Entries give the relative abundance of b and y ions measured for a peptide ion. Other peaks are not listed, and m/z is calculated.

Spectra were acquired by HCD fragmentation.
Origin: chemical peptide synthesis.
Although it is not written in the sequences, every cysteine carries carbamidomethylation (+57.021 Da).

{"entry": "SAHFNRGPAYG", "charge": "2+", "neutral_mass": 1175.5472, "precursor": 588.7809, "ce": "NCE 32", "productMz": [159.076,239.103,279.127,296.135,385.688,407.193,434.215,443.204,464.214,469.733,509.746,545.265,551.265,620.315,713.348,734.358,770.369,881.426,938.459,1018.485], "height": [3,12,1,36,8,3,9,5,3,33,81,6,10,6,2,39,6,100,13,12], "ann": ["b2","y2","b5 2+","b3","b7 2+","y4","b8 2+","b4","y5","b9 2+","y9 2+","y10 2+","b10 2+","y6","b6","y7","b7","y8","b9","y9"]}

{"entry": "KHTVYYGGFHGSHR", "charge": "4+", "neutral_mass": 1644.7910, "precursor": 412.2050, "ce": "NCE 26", "productMz": [175.119,233.642,266.161,285.472,297.149,312.178,315.174,339.827,367.209,370.683,394.181,396.706,399.194,427.704,456.231,466.277,509.236,590.768,593.290,629.341,740.359,797.380,854.402], "height": [9,2,6,1,23,3,4,6,9,5,1,2,15,100,33,9,87,27,16,9,1,3,10], "ann": ["y1","b4 2+","b2","y8 3+","y5 2+","y2","b5 2+","y9 3+","b3","y6 2+","y10 3+","b6 2+","y7 2+","y8 2+","y4","b4","y9 2+","y10 2+","y5","b5","y6","y7","y8"]}

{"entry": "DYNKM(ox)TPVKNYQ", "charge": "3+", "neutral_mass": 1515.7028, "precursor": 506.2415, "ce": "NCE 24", "productMz": [147.076,279.098,310.140,334.639,374.703,385.163,393.140,424.183,425.227,433.689,483.223,521.235,547.271,552.278,562.792,604.292,619.814,651.346,668.271,685.824,748.399,769.319,849.446,965.440,1093.535], "height": [71,34,16,12,70,34,8,1,4,3,4,18,16,32,8,69,60,22,26,100,93,40,4,11,5], "ann": ["y1","b2","y2","b5 2+","y6 2+","b6 2+","b3","y3","y7 2+","b7 2+","b8 2+","b4","b9 2+","y4","y9 2+","b10 2+","y10 2+","y5","b5","b11 2+","y6","b6","y7","b8","b9"]}

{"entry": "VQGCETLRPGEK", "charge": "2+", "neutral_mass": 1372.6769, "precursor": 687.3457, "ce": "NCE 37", "productMz": [147.113,228.134,276.155,285.156,333.177,430.230,545.271,573.782,586.331,637.812,699.415,800.462,929.505,944.462,1089.536,1146.557,1227.579,1274.616], "height": [7,29,3,8,4,33,5,4,13,3,12,22,19,6,12,100,2,3], "ann": ["y1","b2","y2","b3","y3","y4","y9 2+","y10 2+","y5","y11 2+","y6","y7","y8","b8","y9","y10","b11","y11"]}

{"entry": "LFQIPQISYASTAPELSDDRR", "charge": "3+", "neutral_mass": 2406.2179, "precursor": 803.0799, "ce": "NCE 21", "productMz": [261.160,389.218,502.302,784.371,904.942,953.469,1010.011,1074.040], "height": [5,33,16,4,1,100,12,8], "ann": ["b2","b3","b4","y14 2+","y16 2+","y17 2+","y18 2+","y19 2+"]}

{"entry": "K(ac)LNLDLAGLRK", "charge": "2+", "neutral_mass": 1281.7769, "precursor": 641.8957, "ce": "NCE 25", "productMz": [147.113,284.197,303.214,398.240,473.319,500.301,511.324,544.357,556.843,568.843,626.351,657.441,739.435,772.468,810.472,885.552,980.578,999.595,1112.679,1136.679], "height": [9,36,10,25,23,16,20,21,8,19,36,51,7,45,6,25,3,100,11,8], "ann": ["y1","b2","y2","b3","y4","y9 2+","b4","y5","y10 2+","b10 2+","b5","y6","b6","y7","b7","y8","b9","y9","y10","b10"]}

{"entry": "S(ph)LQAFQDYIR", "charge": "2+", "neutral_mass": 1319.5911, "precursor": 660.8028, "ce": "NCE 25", "productMz": [175.119,281.090,288.203,409.148,421.214,451.266,480.185,520.762,566.293,577.304,627.254,694.352,841.420,912.457,1040.516], "height": [9,4,5,22,1,8,9,23,17,2,2,32,60,100,12], "ann": ["y1","b2","y2","b3","y6 2+","y3","b4","y8 2+","y4","y9 2+","b5","y5","y6","y7","y8"]}

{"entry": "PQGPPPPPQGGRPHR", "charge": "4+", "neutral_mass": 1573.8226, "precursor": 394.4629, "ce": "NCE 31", "productMz": [175.119,226.119,283.140,312.178,340.191,380.193,404.220,409.231,452.747,477.246,493.264,501.273,549.799,679.375,904.486], "height": [30,8,41,2,4,94,7,8,100,35,8,78,15,4,2], "ann": ["y1","b2","b3","y2","y6 2+","b4","y7 2+","y3","y8 2+","b5","y14 3+","y9 2+","y10 2+","y6","y8"]}

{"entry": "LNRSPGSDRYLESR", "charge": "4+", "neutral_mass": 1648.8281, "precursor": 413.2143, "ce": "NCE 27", "productMz": [236.137,262.151,384.235,391.194,393.863,412.225,469.738,471.267,474.908,512.922,513.254,541.765,590.291,633.807], "height": [3,8,2,2,3,4,2,4,10,100,78,19,9,2], "ann": ["b4 2+","y2","b3","y3","y10 3+","y6 2+","y7 2+","b4","y12 3+","y13 3+","y8 2+","y9 2+","y10 2+","y11 2+"]}

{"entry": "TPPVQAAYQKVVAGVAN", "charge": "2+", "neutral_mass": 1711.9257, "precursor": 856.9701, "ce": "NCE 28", "productMz": [133.061,199.108,204.098,296.160,303.166,360.188,395.229,431.225,523.287,530.293,592.327,594.325,629.362,641.861,659.859,665.362,677.380,705.891,755.425,757.457,757.920,790.943,806.446,828.425,885.515,956.484,1048.579,1084.579,1119.616,1183.647,1190.653,1282.715,1318.711,1353.753,1410.774,1417.780,1509.842,1514.833], "height": [16,58,48,22,8,20,33,39,36,13,19,36,3,14,3,43,11,36,56,14,11,42,100,31,12,28,20,23,19,24,22,34,15,17,6,5,8,42], "ann": ["y1","b2","y2","b3","y3","y4","b4","y5","b5","y6","b11 2+","b6","y7","b12 2+","y13 2+","b7","b13 2+","b14 2+","b15 2+","y8","y15 2+","b16 2+","y16 2+","b8","y9","b9","y10","b10","y11","b11","y12","b12","y13","b13","b14","y14","b15","y15"]}